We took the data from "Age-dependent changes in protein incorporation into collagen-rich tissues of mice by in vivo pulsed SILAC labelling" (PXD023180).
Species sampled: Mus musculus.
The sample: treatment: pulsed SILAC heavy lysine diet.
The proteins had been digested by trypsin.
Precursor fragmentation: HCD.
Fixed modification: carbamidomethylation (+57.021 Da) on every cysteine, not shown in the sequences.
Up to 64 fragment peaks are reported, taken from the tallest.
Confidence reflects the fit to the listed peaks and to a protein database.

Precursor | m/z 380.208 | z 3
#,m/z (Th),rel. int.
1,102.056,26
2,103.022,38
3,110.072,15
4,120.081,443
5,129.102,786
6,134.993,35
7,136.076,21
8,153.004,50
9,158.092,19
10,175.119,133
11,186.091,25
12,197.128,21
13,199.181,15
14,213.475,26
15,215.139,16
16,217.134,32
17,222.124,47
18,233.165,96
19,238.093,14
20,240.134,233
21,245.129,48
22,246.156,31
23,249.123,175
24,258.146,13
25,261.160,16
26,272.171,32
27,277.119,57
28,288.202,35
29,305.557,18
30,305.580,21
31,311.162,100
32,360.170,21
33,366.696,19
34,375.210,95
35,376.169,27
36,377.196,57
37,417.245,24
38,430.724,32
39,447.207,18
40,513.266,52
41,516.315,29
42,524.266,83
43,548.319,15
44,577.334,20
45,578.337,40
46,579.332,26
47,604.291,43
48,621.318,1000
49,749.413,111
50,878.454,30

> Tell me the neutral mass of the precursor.
Evaluating 3 × (m/z − 1.00728) gives 1137.602 Da.

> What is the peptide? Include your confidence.
IFEKPFMAR, probability 99%

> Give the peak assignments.
y1+ 175.119, y2+ 246.156, y3+ 377.196, y4+ 524.266, y5+ 621.318, y5++ 311.162, y6+ 749.413, y6++ 375.210, y7+ 878.454, y8++ 513.266, b2+ 261.160, y1-NH3+ 158.092, y3-NH3+ 360.170, y5-NH3+ 604.291, y6-NH3++ 366.696, y7-H2O++ 430.724, a2+ 233.165, int. PF-CO 217.134, int. EK-H2O 240.134, int. PF 245.129, int. FE-CO 249.123, int. EK 258.146, int. FE 277.119, int. PFM 376.169, int. PFMA 447.207, E immonium 102.056, F immonium 120.081

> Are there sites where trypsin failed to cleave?
Count: 0.